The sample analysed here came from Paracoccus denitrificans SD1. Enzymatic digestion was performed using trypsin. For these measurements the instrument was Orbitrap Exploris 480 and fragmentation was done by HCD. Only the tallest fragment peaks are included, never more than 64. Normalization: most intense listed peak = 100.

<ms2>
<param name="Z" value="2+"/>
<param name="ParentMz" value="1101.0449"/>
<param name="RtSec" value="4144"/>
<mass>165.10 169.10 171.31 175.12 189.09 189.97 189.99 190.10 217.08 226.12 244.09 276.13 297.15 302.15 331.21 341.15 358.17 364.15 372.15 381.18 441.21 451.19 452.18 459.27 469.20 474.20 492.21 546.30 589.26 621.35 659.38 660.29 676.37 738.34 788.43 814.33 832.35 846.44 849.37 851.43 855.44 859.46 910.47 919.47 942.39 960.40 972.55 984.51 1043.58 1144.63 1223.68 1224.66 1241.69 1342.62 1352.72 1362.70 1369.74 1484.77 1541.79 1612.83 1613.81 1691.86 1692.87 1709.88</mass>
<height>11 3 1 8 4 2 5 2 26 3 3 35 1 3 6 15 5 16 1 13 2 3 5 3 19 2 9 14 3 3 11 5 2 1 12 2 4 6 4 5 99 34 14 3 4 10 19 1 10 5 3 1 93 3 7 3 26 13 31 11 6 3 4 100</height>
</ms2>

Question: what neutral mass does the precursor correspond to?
Subtract 1.00728 from the m/z and multiply the result by 2: 2200.075 Da.

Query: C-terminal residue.
Arginine, i.e. R.

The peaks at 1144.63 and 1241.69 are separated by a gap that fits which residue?
The spacing of 97.06 matches proline (P), whose residue mass is 97.05.

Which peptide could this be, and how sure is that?
SEFQPAGDQPTAIAELSQGVR, 99%

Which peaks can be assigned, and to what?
[(175.12, "y(1)"), (331.21, "y(3)"), (459.27, "y(4)"), (546.30, "y(5)"), (659.38, "y(6)"), (788.43, "y(7)"), (859.46, "y(8)"), (972.55, "y(9)"), (1043.58, "y(10)"), (1144.63, "y(11)"), (1241.69, "y(12)"), (621.35, "y(12)^2"), (1369.74, "y(13)"), (1484.77, "y(14)"), (1541.79, "y(15)"), (1612.83, "y(16)"), (1709.88, "y(17)"), (855.44, "y(17)^2"), (919.47, "y(18)^2"), (217.08, "b(2)"), (364.15, "b(3)"), (492.21, "b(4)"), (589.26, "b(5)"), (660.29, "b(6)"), (832.35, "b(8)"), (960.40, "b(9)"), (1342.62, "b(13)"), (1223.68, "y(12)-H2O"), (1224.66, "y(12)-NH3"), (1352.72, "y(13)-NH3"), (676.37, "y(13)-H2O^2"), (1691.86, "y(17)-H2O"), (1692.87, "y(17)-NH3"), (846.44, "y(17)-H2O^2"), (910.47, "y(18)-H2O^2"), (474.20, "b(4)-H2O"), (814.33, "b(8)-H2O"), (942.39, "b(9)-H2O"), (189.09, "a(2)"), (169.10, "internal PA"), (226.12, "internal QP"), (244.09, "internal DQ"), (276.13, "internal FQ"), (297.15, "internal QPA"), (341.15, "internal DQP"), (372.15, "internal AGDQ"), (469.20, "internal PAGDQ")]